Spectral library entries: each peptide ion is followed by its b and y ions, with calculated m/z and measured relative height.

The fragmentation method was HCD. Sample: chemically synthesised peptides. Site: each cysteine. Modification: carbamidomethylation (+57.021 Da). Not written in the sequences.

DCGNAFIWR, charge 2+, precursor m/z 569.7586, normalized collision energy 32
```text
"175.119","19.0" (y1);
"276.065","26.0" (b2);
"333.086","4.0" (b3);
"361.198","34.0" (y2);
"447.129","4.0" (b4);
"474.282","30.0" (y3);
"512.245","2.0" (y8^2+);
"518.166","8.0" (b5);
"621.351","44.0" (y4);
"665.235","2.0" (b6);
"692.388","33.0" (y5);
"806.431","22.0" (y6);
"863.452","100.0" (y7)
```

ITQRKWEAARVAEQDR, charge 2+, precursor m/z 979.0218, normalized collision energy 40
```text
"175.119","92.5" (y1);
"215.139","4.3" (b2);
"290.146","6.4" (y2);
"418.204","18.1" (y3);
"499.299","16.0" (b4);
"618.284","5.3" (y5);
"620.849","5.3" (b10^2+);
"627.394","11.7" (b5);
"705.902","4.3" (b12^2+);
"717.353","6.4" (y6);
"729.876","3.2" (y12^2+);
"770.423","13.8" (b13^2+);
"813.473","5.3" (b6);
"834.452","9.6" (b14^2+);
"891.966","100.0" (b15^2+);
"942.516","14.9" (b7);
"944.491","3.2" (y8);
"1782.925","3.2" (b15)
```

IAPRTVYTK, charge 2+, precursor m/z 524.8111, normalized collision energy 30
```text
"147.113","60.0" (y1);
"185.128","31.0" (b2);
"248.160","42.0" (y2);
"319.703","4.0" (b6^2+);
"411.224","13.0" (y3);
"432.751","100.0" (y7^2+);
"438.282","1.0" (b4);
"468.269","34.0" (y8^2+);
"539.330","3.0" (b5);
"638.398","25.0" (b6);
"767.441","4.0" (y6);
"801.462","65.0" (b7);
"864.494","77.0" (y7);
"902.509","42.0" (b8);
"935.531","17.0" (y8)
```

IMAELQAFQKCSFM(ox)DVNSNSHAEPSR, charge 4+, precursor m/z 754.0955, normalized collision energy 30
```text
"175.119","32.6" (y1);
"245.132","100.0" (b2);
"316.169","34.9" (b3);
"348.675","16.3" (y6^2+);
"359.204","93.0" (y3);
"445.212","58.2" (b4);
"488.246","44.2" (y4);
"492.728","14.0" (y9^2+);
"549.750","41.9" (y10^2+);
"559.283","53.5" (y5);
"599.284","20.9" (y11^2+);
"661.288","16.3" (y17^3+);
"696.342","16.3" (y6);
"752.997","14.0" (y19^3+);
"776.676","34.9" (y20^3+);
"783.374","14.0" (y7);
"819.362","18.6" (y21^3+);
"847.365","41.9" (y15^2+);
"857.057","48.8" (y22^3+);
"897.417","18.6" (y8);
"900.071","18.6" (y23^3+);
"923.750","62.8" (y24^3+);
"927.381","37.2" (y16^2+);
"967.430","18.6" (y25^3+);
"991.428","39.5" (y17^2+);
"1098.492","72.1" (y10);
"1128.992","18.6" (y19^2+)
```